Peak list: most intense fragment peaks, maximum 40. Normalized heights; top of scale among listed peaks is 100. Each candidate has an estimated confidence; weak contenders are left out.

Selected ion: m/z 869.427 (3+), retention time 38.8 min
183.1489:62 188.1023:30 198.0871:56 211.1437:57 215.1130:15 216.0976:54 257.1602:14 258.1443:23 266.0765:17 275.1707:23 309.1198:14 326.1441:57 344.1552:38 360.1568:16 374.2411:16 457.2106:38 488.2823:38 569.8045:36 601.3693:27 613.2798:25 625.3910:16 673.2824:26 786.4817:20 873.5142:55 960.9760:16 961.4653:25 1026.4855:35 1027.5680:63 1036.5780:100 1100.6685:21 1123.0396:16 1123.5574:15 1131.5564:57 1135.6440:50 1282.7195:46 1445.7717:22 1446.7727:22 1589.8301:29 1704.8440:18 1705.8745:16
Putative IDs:
1) NTQPIMDTDGSYFVYSK(cm)LNVQK (long shot)
Peak identities:
275.1707 y2 +QK
374.2411 y3 +V
488.2823 y4 +N
601.3693 y5 +L
1446.7727 y11
1705.8745 y14 +DGS
961.4653 y16²⁺ +DT
216.0976 b2 +NT
344.1552 b3 +Q
257.1602 y2-H2O
258.1443 y2-NH3
1123.0396 y19-H2O²⁺
1123.5574 y19-NH3²⁺
198.0871 b2-H2O
326.1441 b3-H2O
188.1023 a2
360.1568 internal-IMD
457.2106 internal-PIMD

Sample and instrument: Cleavage enzyme: trypsin. The instrument in this experiment was Q Exactive; ions were fragmented by HCD.